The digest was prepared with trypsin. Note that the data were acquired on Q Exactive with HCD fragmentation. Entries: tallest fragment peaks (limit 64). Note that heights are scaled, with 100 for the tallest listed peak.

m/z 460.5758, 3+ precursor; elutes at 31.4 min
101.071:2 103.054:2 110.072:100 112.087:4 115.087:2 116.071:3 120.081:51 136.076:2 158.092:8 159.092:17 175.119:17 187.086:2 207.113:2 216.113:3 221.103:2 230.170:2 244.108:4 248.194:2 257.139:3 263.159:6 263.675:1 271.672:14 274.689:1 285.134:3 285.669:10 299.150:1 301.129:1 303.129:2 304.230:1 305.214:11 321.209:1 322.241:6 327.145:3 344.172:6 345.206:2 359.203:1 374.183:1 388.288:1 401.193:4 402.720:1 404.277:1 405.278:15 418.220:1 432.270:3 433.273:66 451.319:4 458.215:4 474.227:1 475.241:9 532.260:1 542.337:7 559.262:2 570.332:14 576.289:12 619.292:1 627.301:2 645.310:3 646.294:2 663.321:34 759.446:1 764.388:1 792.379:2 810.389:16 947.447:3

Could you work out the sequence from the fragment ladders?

The precursor is at m/z 460.5758, its charge is 3+, and its neutral mass is 1378.706 Da.

Series: y; read from: C-terminus; start: water plus a proton (19.018):
y1 175.119: +156.101 = R
y3 418.220: +243.101 = a gap that may be D + Q, or E + N, or G + W (this step gives no order)
y4 475.241: +57.021 = G
y5 576.289: +101.048 = T
y6 663.321: +87.032 = S
y7 810.389: +147.068 = F
y8 947.447: +137.058 = H
Intact peptide (MH+) less the final y ion: 432.27 = Q with the terminal +304.21

From the N-terminus, the b series, with one proton (1.007) as its origin:
b1 433.273: +432.266 = Q with the terminal +304.21
b2 570.332: +137.059 = H

These steps get as far as [+304.2071]-QHFSTG[243.101 Da]R, leaving the gaps open.

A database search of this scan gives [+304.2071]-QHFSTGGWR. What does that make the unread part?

Gap 243.101 -> GW (243.101)
Whole peptide: calculated 1378.707 Da, measured 1378.706.

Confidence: 99%
Marked peaks: 101.071 [imm Q]; 110.072 [imm H]; 112.087 [imm R-NH3]; 120.081 [imm F]; 158.092 [y1-NH3+]; 159.092 [imm W]; 175.119 [y1+]; 216.113 [int GW-CO]; 244.108 [int GW]; 257.139 [int HF-CO]; 285.134 [int HF]; 285.669 [b2++]; 301.129 [int GGW]; 303.129 [int STGG]; 305.214 [intact tag]; 344.172 [y2-NH3+]; 359.203 [b3++]; 401.193 [y3-NH3+]; 402.720 [b4++]; 405.278 [a1+]; 418.220 [y3+]; 433.273 [b1+]; 458.215 [y4-NH3+]; 474.227 [y8++]; 475.241 [y4+]; 542.337 [a2+]; 559.262 [y5-NH3+]; 570.332 [b2+]; 576.289 [y5+]; 645.310 [y6-H2O+]; 646.294 [y6-NH3+]; 663.321 [y6+]; 792.379 [y7-H2O+]; 810.389 [y7+]; 947.447 [y8+]